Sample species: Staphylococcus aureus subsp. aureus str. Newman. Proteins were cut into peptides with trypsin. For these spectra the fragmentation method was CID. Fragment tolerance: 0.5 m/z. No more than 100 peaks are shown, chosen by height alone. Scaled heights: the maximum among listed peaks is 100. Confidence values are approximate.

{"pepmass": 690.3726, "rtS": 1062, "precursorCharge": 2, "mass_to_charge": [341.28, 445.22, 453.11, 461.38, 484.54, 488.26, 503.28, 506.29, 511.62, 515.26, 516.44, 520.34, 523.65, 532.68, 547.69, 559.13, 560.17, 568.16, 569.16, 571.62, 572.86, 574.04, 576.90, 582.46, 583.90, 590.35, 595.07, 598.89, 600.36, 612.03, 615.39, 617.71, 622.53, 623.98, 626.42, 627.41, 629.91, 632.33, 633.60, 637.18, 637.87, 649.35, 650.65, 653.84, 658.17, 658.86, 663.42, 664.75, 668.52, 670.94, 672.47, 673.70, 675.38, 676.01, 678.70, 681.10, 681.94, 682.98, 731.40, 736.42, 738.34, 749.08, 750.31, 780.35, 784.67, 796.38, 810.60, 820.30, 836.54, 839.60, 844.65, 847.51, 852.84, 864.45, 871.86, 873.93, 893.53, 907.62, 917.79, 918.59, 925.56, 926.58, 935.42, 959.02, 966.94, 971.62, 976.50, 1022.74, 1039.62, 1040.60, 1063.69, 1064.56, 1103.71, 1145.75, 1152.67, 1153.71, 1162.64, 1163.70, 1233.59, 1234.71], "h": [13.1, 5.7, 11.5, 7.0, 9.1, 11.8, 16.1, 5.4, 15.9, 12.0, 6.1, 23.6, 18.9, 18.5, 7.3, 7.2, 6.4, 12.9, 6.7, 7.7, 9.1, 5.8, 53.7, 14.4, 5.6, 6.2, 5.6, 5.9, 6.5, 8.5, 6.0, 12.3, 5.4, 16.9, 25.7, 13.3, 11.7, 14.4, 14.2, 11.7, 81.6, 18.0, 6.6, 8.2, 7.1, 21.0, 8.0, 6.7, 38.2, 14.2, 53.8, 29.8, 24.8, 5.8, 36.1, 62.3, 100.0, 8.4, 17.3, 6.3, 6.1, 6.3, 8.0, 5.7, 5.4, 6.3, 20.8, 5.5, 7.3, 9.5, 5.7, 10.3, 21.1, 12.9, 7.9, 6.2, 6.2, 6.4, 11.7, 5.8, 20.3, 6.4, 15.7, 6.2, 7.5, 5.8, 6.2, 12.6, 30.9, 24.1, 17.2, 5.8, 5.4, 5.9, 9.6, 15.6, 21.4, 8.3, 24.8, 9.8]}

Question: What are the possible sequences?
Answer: NIINH[Carbamidomethyl]SQAGAVAK
ID confidence: fairly confident
Alternative assignments: -

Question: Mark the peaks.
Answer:
341.28,b(3)
445.22,y(5)
520.34,y(10)(2+)
576.90,y(11)(2+)
632.33,b(5)-NH3
633.60,y(12)(2+)
649.35,b(5)
681.10,prec-H2O(2+)
731.40,y(8)
736.42,b(6)
847.51,b(7)-NH3
864.45,b(7)
925.56,y(9)
926.58,y(9) M+1
935.42,b(8)
1039.62,y(10)
1040.60,y(10) M+1
1063.69,b(10)
1064.56,b(10) M+1
1152.67,y(11)
1162.64,b(11)
1163.70,b(11) M+1
1233.59,b(12)
1234.71,b(12) M+1

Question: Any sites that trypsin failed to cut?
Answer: None.

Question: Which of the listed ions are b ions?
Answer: b3, b5, b6, b7, b8, b10, b11 and b12.